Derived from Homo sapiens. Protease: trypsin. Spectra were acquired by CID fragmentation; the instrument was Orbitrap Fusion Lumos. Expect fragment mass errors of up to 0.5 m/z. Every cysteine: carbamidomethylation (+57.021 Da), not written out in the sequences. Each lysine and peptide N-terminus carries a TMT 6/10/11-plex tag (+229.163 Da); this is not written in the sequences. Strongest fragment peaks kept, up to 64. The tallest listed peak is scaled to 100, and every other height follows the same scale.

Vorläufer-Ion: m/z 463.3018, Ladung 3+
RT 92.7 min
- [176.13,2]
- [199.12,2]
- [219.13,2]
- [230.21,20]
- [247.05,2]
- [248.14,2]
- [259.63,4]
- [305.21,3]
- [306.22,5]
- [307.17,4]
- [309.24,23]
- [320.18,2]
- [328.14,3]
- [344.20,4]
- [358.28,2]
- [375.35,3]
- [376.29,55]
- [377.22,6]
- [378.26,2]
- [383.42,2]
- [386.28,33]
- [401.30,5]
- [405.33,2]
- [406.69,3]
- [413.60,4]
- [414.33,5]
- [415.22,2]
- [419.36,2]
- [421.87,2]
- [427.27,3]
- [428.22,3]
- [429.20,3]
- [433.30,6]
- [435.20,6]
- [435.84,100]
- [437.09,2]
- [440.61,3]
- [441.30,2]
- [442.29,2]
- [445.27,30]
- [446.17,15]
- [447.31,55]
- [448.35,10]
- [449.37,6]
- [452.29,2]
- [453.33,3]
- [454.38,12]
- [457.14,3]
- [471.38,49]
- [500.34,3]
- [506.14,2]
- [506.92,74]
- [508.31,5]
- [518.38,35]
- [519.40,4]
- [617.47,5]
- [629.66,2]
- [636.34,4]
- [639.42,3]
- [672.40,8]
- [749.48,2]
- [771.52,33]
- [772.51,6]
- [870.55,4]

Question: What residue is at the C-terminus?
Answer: Lysine [K].

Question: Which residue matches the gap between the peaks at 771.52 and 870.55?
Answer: The spacing comes out at 99.03. That corresponds to valine (V), residue mass 99.07.

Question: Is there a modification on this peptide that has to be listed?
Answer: No, there is none to report.

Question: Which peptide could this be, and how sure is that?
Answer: IVTLDVAAK [0.99]

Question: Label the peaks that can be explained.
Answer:
m/z 309.24: y4^2
m/z 376.29: y1
m/z 386.28: b5^2
m/z 435.84: b6^2
m/z 447.31: y2
m/z 448.35: y2 M+1
m/z 471.38: b7^2
m/z 500.34: y3-18
m/z 506.92: b8^2
m/z 518.38: y3
m/z 519.40: y3 M+1
m/z 617.47: y4
m/z 771.52: b5
m/z 772.51: b5 M+1
m/z 870.55: b6

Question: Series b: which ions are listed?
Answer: b5, b6, b7 and b8.